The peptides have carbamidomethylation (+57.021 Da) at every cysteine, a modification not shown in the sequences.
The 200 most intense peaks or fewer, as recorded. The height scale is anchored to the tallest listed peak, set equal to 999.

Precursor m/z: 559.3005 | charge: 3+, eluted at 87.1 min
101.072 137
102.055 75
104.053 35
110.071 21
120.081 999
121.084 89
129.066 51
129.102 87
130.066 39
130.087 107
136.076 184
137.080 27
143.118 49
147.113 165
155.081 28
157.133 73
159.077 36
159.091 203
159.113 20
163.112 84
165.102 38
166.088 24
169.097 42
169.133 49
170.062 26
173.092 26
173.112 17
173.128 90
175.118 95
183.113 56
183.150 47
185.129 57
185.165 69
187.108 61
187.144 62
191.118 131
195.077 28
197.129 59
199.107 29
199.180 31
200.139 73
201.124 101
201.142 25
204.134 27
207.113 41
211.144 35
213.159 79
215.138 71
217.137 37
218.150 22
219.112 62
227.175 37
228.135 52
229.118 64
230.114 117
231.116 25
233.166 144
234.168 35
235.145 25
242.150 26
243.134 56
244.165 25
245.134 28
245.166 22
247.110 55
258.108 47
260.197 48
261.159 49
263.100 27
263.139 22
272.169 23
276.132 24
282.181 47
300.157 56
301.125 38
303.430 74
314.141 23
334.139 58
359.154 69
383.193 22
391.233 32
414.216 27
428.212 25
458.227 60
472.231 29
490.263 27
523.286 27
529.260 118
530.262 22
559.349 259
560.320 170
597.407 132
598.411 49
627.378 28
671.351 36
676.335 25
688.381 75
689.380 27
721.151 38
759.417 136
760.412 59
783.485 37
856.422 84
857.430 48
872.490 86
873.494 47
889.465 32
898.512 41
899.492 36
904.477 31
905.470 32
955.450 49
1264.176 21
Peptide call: TQEVAFQLAQNWIK
Reliability: 0.99
Elemental formula: C77H118N20O22
Precursor error: +4.0 ppm
Explained intensity: 39%
Bond coverage: 10 of 13
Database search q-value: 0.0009
Residues whose order the peaks leave open: T1-Q2, Q10-W12
Peak assignments:
imm. F 120.081
imm. W 159.091
y1 147.113
imm. Q 101.072
y6 759.417
b5 529.260
b2 230.114
y1-NH3 130.087
imm. F isotope 121.084
y1-H2O 129.102
y7 872.490
y5 688.381
imm. E 102.055
b3 359.154
b4 458.227
int. EVA 300.157
y2 260.197
y7 isotope 873.494
y5-NH3 671.351
y5 isotope 689.380
int. NWI 414.216
b6 676.335
int. QEVA 428.212
b2 isotope 231.116
b5 isotope 530.262

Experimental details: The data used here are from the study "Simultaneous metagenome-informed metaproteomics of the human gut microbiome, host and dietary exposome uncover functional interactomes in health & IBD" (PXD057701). Organisms in this study: Homo sapiens and Mus musculus. The proteins had been digested by trypsin. Frag. method: HCD.